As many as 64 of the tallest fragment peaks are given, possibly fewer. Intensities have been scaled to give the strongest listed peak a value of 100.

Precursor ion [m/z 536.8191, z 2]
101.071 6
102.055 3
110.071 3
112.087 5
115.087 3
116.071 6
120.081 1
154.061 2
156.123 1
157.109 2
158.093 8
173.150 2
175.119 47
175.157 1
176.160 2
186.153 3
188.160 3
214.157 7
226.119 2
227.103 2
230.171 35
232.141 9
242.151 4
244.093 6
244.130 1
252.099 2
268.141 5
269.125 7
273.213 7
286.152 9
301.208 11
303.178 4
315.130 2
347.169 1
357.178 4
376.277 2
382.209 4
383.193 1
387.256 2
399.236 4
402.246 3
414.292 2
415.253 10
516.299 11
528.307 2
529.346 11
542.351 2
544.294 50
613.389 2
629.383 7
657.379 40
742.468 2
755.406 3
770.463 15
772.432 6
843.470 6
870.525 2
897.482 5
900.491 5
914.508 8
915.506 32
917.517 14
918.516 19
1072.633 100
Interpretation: [TMT6plex]-ANEILQR (confidence 0.90); [TMT6plex]-ANELLQR (confidence 0.05)
Mass alone cannot separate the I and L versions.
PTMs: a TMT 6/10/11-plex tag on the N-terminus; Elemental formula: C43[13C]4H82N13[15N]O14; Calculated monoisotopic mass: 1071.6239 Da; Matched intensity: 72%; Bond coverage: 6 of 6
Interpreted peaks for the first candidate:
175.119: y1 +R
303.178: y2 +Q
529.346: y4 +IL
772.432: y6 +NE
301.208: b1 +[TMT6plex]-A
415.253: b2 +N
544.294: b3 +E
657.379: b4 +I
770.463: b5 +L
157.109: y1-H2O
158.093: y1-NH3
286.152: y2-NH3
399.236: y3-NH3
755.406: y6-NH3
273.213: a1
387.256: a2
516.299: a3
629.383: a4
742.468: a5
528.307: p-NH3++
1072.633: p
214.157: LQ-CO internal
242.151: LQ internal
244.093: NE internal
357.178: NEI internal
101.071: immonium Q
102.055: immonium E
112.087: immonium R-NH3
230.171: tag ion

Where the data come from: Organism of origin: Homo sapiens. Recorded for this sample: strain: iPSC line with NKX2-1 GFP and SFTPC tdTomato reporters; material: iPSC-derived alveolar epithelial type 2 cells; genotype: doxycycline-inducible KRAS G12D in AAVS1; extract: whole proteome; tmt mix: doxycycline vs vehicle. The protease here was trypsin. Instrument for these spectra: Q Exactive HF-X. The peak lists were processed by MaxQuant, which moves fragments of known charge to their 1+ m/z.